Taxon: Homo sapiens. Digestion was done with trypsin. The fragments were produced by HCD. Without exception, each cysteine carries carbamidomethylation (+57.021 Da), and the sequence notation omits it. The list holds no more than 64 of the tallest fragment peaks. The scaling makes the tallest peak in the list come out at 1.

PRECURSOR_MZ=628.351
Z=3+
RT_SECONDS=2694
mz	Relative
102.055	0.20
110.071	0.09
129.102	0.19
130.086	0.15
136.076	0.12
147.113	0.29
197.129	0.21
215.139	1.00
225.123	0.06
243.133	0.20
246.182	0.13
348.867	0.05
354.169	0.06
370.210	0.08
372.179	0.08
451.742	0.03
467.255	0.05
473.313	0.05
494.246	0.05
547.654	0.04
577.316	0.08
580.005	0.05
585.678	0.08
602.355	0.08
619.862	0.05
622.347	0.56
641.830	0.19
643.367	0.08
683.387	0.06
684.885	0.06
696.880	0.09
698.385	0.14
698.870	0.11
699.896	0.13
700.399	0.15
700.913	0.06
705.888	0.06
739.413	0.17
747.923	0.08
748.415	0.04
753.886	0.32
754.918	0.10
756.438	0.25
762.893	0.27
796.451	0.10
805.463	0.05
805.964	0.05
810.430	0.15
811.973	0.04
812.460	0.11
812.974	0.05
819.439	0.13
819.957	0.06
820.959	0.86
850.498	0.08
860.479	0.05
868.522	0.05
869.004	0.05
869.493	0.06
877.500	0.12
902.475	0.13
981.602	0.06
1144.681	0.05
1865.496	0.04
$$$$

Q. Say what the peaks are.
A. a1+ (102.055) | imm(H) (110.071) | y1-H2O+ (129.102) | y1-NH3+ (130.086) | imm(Y) (136.076) | y1+ (147.113) | a2+ (215.139) | b2-H2O+ (225.123) | b2+ (243.133) | y2+ (246.182) | b3-H2O+ (354.169) | y6++ (370.210) | b3+ (372.179) | y7++ (451.742) | b4-H2O+ (467.255) | y4+ (473.313) | y5+ (602.355) | prec-H2O+++ (622.347) | y10++ (643.367) | b11-H2O++ (696.880) | y11++ (699.896) | y11++ iso1 (700.399) | y6+ (739.413) | y12-NH3++ (747.923) | b12-H2O++ (753.886) | y12++ (756.438) | b12++ (762.893) | b13-H2O++ (810.430) | y13-NH3++ (812.460) | b13++ (819.439) | y13++ (820.959) | y14-NH3++ (869.004) | y14++ (877.500) | y7+ (902.475)

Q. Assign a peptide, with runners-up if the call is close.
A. EIEILRNLYHENIVK (99%)